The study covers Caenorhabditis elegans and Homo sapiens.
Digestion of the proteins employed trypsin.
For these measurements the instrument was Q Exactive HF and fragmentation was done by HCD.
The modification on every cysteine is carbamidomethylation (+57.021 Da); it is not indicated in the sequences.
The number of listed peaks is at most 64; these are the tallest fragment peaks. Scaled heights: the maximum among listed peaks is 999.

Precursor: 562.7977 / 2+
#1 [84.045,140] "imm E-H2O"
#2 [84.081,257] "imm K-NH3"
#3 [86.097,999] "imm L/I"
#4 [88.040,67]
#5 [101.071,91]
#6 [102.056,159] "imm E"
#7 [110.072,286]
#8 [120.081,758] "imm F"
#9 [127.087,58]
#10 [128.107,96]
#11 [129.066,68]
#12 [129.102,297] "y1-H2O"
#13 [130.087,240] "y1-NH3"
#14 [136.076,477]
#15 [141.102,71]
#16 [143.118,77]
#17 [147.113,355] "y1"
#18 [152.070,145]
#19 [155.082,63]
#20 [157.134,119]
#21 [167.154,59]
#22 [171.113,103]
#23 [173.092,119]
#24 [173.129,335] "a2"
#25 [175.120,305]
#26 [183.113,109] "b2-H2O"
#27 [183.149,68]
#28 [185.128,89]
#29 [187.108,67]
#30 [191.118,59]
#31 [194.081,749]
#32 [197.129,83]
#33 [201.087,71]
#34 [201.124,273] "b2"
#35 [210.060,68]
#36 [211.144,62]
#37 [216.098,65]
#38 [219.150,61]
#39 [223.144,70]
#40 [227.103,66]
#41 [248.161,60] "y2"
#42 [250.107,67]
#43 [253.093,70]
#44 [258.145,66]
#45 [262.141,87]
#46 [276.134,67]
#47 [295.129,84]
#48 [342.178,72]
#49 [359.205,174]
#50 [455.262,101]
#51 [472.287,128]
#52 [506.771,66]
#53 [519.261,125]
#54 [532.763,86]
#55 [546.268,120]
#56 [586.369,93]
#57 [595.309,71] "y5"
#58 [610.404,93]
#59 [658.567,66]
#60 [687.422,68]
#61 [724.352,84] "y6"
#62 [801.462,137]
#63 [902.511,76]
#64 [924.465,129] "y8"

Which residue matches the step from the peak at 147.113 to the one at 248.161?
A residue mass of 101.048, that of threonine (T), matches the observed gap of 101.048.

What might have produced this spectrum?
VTSLEEAFTK
Posterior probability: 99%
Other possibilities: none found

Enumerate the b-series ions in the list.
b2.

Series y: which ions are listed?
y1, y2, y5, y6 and y8.

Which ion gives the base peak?
Assignment for m/z 86.097: imm L/I, i.e. the immonium ion of leucine or isoleucine.